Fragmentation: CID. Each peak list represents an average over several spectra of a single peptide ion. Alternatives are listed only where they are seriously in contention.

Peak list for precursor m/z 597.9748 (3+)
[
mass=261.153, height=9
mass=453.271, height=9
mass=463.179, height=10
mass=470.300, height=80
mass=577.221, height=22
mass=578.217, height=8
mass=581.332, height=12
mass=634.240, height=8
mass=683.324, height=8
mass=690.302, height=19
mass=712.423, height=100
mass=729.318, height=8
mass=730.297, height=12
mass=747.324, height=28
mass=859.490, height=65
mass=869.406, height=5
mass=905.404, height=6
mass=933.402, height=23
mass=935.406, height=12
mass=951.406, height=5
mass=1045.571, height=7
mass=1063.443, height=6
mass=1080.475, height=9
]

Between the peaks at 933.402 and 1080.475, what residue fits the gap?
The spacing of 147.073 matches phenylalanine (F), whose residue mass is 147.068.

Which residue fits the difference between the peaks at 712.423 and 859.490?
The peaks are 147.067 apart, matching phenylalanine (F) with residue mass 147.068.

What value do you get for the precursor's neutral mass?
The value is 1790.903 Da, the product of (m/z − 1.00728) and 3.

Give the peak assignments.
261.153 int. FL
453.271 y4-NH3
463.179 b4
470.300 y4
577.221 b5
578.217 b5 isotope
581.332 y5-H2O
683.324 b7-CH4SO
690.302 b6
712.423 y6
729.318 b7-H2O
730.297 b7-NH3
747.324 b7
859.490 y7
869.406 b8-CH4SO
905.404 a8
933.402 b8
1045.571 y8
1063.443 b9-NH3
1080.475 b9

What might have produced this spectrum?
SM(+15.99)DINLGWFLEPVVR
Reliability: secure
Not ruled out: nothing close

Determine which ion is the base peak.
Ion: y6. m/z: 712.423. Corresponds to the last 6 residues (LEPVVR), charge 1+.

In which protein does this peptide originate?
4-hydroxy-7-methoxy-3-oxo-3,4-dihydro-2H-1,4-benzoxazin-2-yl glucoside beta-D-glucosidase 2, chloroplastic (GLU2, Q41761), residues 332 to 346.

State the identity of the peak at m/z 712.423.
The ion observed at m/z 712.423 is y6. It represents the last 6 residues (LEPVVR), charge 1+.

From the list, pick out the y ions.
y4, y6, y7 and y8.